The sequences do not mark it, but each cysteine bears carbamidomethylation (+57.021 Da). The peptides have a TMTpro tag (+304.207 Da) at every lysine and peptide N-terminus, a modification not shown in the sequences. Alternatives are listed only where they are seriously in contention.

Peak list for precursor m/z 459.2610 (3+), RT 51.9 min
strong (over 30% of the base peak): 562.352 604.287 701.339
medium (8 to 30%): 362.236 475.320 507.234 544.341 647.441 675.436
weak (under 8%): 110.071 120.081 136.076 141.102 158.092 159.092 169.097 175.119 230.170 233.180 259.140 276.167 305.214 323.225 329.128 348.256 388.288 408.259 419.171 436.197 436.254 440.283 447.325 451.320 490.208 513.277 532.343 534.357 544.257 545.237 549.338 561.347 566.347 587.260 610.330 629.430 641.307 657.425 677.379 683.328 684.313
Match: GLSLPPACTR, confident
Mods: only the fixed ones | Elemental formula: C53[13C]7H103N15[15N]2O17S | Calculated monoisotopic mass: 1374.7614 Da | Error: -0.2 ppm | Share of listed intensity explained: 87% | Backbone bonds with an ion: 9 of 9 | Source protein: Creatine kinase U-type, mitochondrial (Ckmt1, P25809) | Position in protein: 173-182 | Protein's organism: Rattus norvegicus
Assignments: {"y1": 175.119, "y2": 276.167, "y3": 436.197, "y4": 507.234, "y5": 604.287, "y6": 701.339, "b1": 362.236, "b2": 475.320, "b3": 562.352, "b4": 675.436, "y1-NH3": 158.092, "y2-NH3": 259.140, "y3-NH3": 419.171, "y4-NH3": 490.208, "y5-NH3": 587.260, "y6-H2O": 683.328, "y6-NH3": 684.313, "b3-H2O": 544.341, "b4-H2O": 657.425, "a2": 447.325, "a3": 534.357, "a4": 647.441, "internal PA-CO": 141.102, "internal PA": 169.097, "internal PAC": 329.128, "whole tag": 305.214}

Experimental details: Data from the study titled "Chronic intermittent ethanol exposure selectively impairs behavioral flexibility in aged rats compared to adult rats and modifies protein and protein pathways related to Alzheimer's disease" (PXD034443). Species sampled: Rattus norvegicus. Conditions of this sample: material: hippocampus; time: aged (70 weeks old at start); tmt mix: ethanol gavage and water gavage rats; fraction: 10. The enzyme used for digestion was trypsin. Mass spectrometer used: Q Exactive HF.